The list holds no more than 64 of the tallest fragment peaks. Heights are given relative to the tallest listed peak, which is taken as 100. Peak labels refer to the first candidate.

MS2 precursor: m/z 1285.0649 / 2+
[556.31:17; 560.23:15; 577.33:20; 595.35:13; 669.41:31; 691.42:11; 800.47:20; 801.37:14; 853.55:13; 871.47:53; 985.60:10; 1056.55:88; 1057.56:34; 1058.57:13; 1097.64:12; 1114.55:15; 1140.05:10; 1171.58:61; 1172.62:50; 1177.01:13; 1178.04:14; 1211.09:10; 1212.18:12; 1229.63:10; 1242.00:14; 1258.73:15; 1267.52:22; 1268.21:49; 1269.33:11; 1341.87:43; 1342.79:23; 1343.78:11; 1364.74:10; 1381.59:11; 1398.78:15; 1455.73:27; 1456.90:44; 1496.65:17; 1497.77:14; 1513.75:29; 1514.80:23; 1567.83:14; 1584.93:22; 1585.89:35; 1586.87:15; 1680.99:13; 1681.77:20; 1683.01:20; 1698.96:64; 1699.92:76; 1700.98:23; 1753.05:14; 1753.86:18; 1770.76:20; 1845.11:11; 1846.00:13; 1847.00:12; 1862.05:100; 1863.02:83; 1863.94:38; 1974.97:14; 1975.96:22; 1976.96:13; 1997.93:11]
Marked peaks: y4 at 556.31; y5 at 669.41; y6 at 800.47; y9 at 1056.55; y10 at 1171.58; y12 at 1341.87; y13 at 1455.73; y14 at 1584.93; y15 at 1698.96; y16 at 1862.05; y17 at 1974.97; b6 at 595.35; b9 at 985.60; b10 at 1114.55; b13 at 1398.78; b14 at 1513.75; y14-NH3 at 1567.83; b6-H2O at 577.33; b7-NH3 at 691.42; b10-NH3 at 1097.64; b12-H2O at 1267.52; b13-NH3 at 1381.59; b14-NH3 at 1496.65; b8-H2O or y7-H2O at 853.55; y7 or b8 at 871.47; b16-NH3 or y15-NH3 at 1681.77; y9 M+1 at 1057.56; y10 M+1 at 1172.62; y12 M+1 at 1342.79; b14-NH3 M+1 at 1497.77; b14 M+1 at 1514.80; y15 M+1 at 1699.92; y16 M+1 at 1863.02
Peptide matches:
#1 SEGSYAIYNENGLDGQAMLDYMK (confidence 99%)
Bond coverage: 11 of 22; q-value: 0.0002; Species: Clostridioides difficile; Precursor neutral mass: 2568.115 Da; Residues whose order the peaks leave open: S1-A6, G12-L13, G15-A17, D20-K23

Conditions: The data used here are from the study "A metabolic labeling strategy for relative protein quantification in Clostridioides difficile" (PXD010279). Derived from Clostridioides difficile 630. The sample: strain: 630Δerm; material: cells; extract: cytosolic protein fraction; medium: brain heart infusion (BHI) complex medium; time: late exponential phase; internal standard: 15N-labelled cells grown on 15N-CDCM. The protease here was trypsin. Acquired on LTQ Orbitrap Velos with CID. Fragments were measured at unit resolution, so match them within 0.5 m/z.